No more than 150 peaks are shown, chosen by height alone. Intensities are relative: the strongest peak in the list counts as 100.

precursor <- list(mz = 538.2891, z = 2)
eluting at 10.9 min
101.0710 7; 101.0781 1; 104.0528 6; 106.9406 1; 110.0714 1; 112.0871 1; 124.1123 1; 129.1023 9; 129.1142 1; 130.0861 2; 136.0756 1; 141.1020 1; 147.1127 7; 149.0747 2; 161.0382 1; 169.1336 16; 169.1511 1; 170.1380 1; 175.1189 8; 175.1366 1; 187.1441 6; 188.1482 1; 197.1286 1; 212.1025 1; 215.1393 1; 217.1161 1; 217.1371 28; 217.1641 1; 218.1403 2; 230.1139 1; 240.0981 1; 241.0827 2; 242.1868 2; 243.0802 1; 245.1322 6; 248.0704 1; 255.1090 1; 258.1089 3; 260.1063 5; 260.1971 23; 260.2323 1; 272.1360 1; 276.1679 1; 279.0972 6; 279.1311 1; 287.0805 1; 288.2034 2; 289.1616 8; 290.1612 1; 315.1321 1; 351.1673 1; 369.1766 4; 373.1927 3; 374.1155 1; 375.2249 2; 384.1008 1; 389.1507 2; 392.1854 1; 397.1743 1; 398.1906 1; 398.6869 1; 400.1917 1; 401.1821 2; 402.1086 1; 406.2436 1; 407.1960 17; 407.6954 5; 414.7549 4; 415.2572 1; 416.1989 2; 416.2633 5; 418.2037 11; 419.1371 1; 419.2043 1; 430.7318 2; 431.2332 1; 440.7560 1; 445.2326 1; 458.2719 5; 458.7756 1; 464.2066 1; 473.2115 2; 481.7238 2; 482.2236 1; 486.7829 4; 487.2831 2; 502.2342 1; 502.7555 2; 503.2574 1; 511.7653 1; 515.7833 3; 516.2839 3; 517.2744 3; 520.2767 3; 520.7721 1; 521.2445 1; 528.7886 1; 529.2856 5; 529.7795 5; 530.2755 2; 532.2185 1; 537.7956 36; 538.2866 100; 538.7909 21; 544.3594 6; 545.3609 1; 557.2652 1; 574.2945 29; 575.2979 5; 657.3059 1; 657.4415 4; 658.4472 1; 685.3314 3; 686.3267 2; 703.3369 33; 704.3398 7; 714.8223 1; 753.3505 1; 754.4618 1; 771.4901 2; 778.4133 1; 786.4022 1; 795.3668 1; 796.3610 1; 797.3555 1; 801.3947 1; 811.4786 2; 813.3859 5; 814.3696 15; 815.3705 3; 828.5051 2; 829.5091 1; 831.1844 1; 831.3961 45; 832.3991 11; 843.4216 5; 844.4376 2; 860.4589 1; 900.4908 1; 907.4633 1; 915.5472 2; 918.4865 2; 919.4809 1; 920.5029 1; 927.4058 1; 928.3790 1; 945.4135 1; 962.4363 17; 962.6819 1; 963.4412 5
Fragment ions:
175.1189 → y1
288.2034 → y2
416.2633 → y3
544.3594 → y4
657.4415 → y5
771.4901 → y6
828.5051 → y7
414.7549 → y7(2+)
915.5472 → y8
458.2719 → y8(2+)
486.7829 → y9(2+)
161.0382 → b2
248.0704 → b3
419.1371 → b5
532.2185 → b6
754.4618 → y6-NH3
811.4786 → y7-NH3
406.2436 → y7-NH3(2+)
287.0805 → b4-H2O
402.1086 → b5-NH3
529.2856 → p-H2O(2+)
529.7795 → p-NH3(2+)
538.2866 → p(2+)
101.0710 → immonium Q
112.0871 → immonium R-NH3
129.1142 → immonium R
415.2572 → y7(2+)+i
458.7756 → y8(2+)+i
487.2831 → y9(2+)+i
538.7909 → p(2+)+i
545.3609 → y4+i
658.4472 → y5+i
829.5091 → y7+i
Ranking:
  CGSGNLKQLR, 90%
PTMs: none; Formula: C43H78N16O14S; Intensity explained: 29%; Organism: Akkermansia muciniphila; Peptide ends: one end was not made by the enzyme

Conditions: organism=Akkermansia muciniphila ATCC BAA-835. Experimental condition: strain: MucT (ATCC BAA-835); material: cells; medium: basal medium; treatment: vehicle control; time: 21 h. Protease used: trypsin. Acquisition details: instrument Orbitrap Exploris 480, fragmentation HCD.